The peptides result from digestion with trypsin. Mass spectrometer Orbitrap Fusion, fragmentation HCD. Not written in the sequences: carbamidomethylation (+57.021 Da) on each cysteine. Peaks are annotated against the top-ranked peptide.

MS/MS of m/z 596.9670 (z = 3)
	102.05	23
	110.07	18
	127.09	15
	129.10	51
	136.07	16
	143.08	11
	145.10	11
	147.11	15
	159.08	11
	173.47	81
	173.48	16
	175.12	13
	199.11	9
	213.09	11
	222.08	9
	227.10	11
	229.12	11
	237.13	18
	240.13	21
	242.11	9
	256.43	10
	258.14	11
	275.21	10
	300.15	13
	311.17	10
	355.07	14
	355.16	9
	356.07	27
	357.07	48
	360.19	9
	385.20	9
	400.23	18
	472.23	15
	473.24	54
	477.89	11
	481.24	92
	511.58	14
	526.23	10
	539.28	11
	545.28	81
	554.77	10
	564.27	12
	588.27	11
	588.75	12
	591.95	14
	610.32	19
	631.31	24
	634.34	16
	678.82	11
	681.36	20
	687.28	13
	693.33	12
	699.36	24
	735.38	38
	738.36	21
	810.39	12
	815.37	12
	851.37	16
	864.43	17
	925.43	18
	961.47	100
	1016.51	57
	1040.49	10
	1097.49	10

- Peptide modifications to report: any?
  None to report.

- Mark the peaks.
  147.11,y1 +K
275.21,y2 +K
634.34,y5 +TEE
735.38,y6 +T
864.43,y7 +E
961.47,y8 +P
481.24,y8^2+
258.14,b2 +EK
699.36,b7
693.33,b13^2+
129.10,y1-H2O
472.23,y8-H2O^2+
240.13,b2-H2O
355.16,b3-H2O
539.28,b5-H2O
610.32,b6-H2O
681.36,b7-H2O
810.39,b8-H2O
102.05,a1
300.15,int. DLA
687.28,int. PETTEE

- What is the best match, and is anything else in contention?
  EKDLAAAEPETTEEKK
Confidence in the match: confident
Also possible: none